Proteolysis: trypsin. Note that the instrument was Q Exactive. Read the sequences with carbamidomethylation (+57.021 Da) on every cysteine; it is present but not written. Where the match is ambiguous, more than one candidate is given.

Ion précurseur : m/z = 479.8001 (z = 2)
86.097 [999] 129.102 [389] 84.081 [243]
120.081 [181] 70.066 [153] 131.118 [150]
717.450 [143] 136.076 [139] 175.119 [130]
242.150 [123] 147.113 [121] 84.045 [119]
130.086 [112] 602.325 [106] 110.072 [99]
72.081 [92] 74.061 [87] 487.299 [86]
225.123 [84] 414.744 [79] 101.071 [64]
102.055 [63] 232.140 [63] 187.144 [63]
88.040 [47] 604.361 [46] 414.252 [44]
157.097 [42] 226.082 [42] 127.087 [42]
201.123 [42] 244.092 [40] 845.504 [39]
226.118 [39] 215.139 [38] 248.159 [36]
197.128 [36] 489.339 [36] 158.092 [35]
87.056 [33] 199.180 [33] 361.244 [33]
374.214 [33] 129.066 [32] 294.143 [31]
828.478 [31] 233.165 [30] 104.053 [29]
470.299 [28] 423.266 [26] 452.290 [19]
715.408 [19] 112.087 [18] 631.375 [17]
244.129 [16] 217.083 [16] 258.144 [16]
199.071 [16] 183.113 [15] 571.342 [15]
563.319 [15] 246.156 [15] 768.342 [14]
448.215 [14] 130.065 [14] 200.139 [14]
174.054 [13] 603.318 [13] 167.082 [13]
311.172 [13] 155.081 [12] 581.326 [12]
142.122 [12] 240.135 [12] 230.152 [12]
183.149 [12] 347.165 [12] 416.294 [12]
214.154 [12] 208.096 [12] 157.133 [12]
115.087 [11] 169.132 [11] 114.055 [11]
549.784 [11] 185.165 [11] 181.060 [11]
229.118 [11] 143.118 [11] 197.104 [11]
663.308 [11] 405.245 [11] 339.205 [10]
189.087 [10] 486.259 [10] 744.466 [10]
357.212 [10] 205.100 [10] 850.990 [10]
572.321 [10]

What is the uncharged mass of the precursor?
Computed: 957.586 Da. Method: (m/z − 1.00728) × 2.

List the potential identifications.
LQIDKLTK (near certain)

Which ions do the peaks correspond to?
74.061 imm. T, 84.045 imm. Q-17, 84.081 imm. K-17, 86.097 imm. L/I, 88.040 imm. D, 101.071 imm. Q, 129.102 y_1-18, 130.086 y_1-17, 147.113 y_1, 214.154 a_2, 225.123 b_2-17, 230.152 y_2-18, 242.150 b_2, 248.159 y_2, 357.212 int(IDK), 361.244 y_3, 414.252 y_7-18^2+, 414.744 y_7-17^2+, 470.299 int(IDKL), 489.339 y_4, 581.326 b_5-17, 604.361 y_5, 717.450 y_6, 828.478 y_7-17, 845.504 y_7

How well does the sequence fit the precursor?
theoretical_mz=479.8002; error=-0.2 ppm.

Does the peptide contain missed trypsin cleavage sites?
Missed cleavage count: 1; located after K5.

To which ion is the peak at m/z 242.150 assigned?
m/z 242.150, ion b_2, the first 2 residues (LQ), charge 1+.

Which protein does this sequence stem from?
t-SNARE coiled-coil homology domain-containing protein (DPMN_006300, A0A9D4MV06), residues 105 to 112.